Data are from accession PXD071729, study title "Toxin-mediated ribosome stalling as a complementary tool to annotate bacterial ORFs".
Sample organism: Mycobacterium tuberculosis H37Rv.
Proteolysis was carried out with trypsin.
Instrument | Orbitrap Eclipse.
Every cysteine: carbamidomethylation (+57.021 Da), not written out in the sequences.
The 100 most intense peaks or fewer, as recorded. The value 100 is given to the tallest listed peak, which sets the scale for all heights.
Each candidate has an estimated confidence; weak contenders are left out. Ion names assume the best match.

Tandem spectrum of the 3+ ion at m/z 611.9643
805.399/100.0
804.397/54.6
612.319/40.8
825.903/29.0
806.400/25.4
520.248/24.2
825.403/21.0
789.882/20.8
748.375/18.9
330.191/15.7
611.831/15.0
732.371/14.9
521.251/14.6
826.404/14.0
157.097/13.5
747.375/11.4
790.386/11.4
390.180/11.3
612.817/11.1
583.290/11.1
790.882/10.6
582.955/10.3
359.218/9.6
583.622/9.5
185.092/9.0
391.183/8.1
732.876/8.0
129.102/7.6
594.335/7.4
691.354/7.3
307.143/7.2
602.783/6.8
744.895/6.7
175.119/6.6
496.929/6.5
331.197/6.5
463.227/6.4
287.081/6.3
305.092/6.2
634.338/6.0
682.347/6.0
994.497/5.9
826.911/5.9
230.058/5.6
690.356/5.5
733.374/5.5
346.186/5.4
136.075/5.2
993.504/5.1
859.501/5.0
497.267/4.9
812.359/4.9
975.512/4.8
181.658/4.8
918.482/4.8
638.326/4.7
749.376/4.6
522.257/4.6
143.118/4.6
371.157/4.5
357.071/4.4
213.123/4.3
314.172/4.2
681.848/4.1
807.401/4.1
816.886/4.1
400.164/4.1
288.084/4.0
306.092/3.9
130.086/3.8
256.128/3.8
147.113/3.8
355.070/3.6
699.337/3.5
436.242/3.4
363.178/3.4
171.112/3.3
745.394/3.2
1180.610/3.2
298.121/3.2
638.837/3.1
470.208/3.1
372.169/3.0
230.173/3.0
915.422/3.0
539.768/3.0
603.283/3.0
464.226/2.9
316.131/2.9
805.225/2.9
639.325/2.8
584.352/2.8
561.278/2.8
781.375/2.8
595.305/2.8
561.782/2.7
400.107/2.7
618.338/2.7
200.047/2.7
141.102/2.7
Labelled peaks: 825.903: y15++ isotope | 825.403: y15++ | 789.882: y14++ | 732.371: y13++ | 826.404: y15++ 2nd isotope | 157.097: a2 | 790.386: y14++ isotope | 583.290: y16+++ isotope | 790.882: y14++ 2nd isotope | 582.955: y16+++ | 583.622: y16+++ 2nd isotope | 185.092: b2 | 732.876: y13++ isotope | 129.102: y1-H2O | 307.143: y2 | 463.227: y8++ | 682.347: y12++ isotope | 826.911: y15++ 3rd isotope | 733.374: y13++ 2nd isotope | 136.075: Y immonium | 812.359: y7 | 638.326: y11++ | 371.157: b4 | 681.848: y12++ | 816.886: y15-NH3++ | 130.086: y1-NH3 | 256.128: b3 | 147.113: y1 | 470.208: y3 | 781.375: y14-NH3++
Match: SPADTSPRPLPSGTYCK, very high, 99%
PTMs: only the fixed ones | Elemental formula: C78H124N22O27S | Calculated monoisotopic mass: 1832.8727 Da | Error: -0.9 ppm | Matched intensity: 31% | Cleavages seen: 11 of 16 | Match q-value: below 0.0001 | Taxon: Mycobacterium tuberculosis | Stretches of unproven order: P7-P9, P11-T14